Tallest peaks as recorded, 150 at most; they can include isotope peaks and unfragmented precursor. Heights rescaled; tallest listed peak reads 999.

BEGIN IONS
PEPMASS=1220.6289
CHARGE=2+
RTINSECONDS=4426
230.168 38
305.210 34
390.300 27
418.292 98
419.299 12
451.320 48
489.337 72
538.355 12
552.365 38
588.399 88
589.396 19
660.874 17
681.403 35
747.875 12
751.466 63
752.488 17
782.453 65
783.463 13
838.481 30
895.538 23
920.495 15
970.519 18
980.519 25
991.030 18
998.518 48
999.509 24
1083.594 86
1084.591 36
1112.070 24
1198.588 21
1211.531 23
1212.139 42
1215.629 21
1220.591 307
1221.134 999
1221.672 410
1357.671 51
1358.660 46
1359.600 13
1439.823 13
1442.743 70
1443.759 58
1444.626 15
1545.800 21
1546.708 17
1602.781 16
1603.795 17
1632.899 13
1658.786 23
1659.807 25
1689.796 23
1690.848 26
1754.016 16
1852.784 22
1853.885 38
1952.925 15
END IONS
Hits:
  (+304.21)-IAVYSC(+57.02)PFDGMITETK(+304.21) | 99%
Chemical formula: C97[13C]14H176N20[15N]4O32S2; Precursor mass error: -9.9 ppm; Share of listed intensity explained: 33%; Backbone bonds with an ion: 12 of 15; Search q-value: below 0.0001
What each peak is: 305.210: whole tag, 390.300: a1, 418.292: b1, 419.299: b1+i, 451.320: y1, 489.337: b2, 552.365: y2, 588.399: b3, 681.403: y3, 751.466: b4, 782.453: y4, 783.463: y4+i, 838.481: b5, 895.538: y5, 980.519: b6-H2O, 998.518: b6, 1083.594: y7, 1084.591: y7+i, 1212.139: prec-NH3^2, 1357.671: b9, 1442.743: y10, 1443.759: y10+i, 1602.781: y11, 1603.795: y11+i, 1658.786: b12, 1689.796: y12

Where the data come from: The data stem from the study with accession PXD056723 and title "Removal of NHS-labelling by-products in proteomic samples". The study covers Homo sapiens and Bos taurus. The study develops a post-labelling treatment to reverse over-labelling of serine, threonine and tyrosine residues by NHS-ester isobaric (TMT) reagents, aiming to improve identification and quantitation. A BSA/casein digest was treated with methanol, ammonium hydroxide, hydroxylamine or methylamine, and TMTpro-labelled Expi293 human cell peptides were quenched with Tris, hydroxylamine or methylamine, then pooled and phospho-enriched to test compatibility with phosphopeptides. Sample conditions: strain: Expi293; material: cell line tryptic peptides; treatment: Tris quench. Enzymatic digestion was performed using trypsin. These are HCD spectra acquired on Orbitrap Ascend.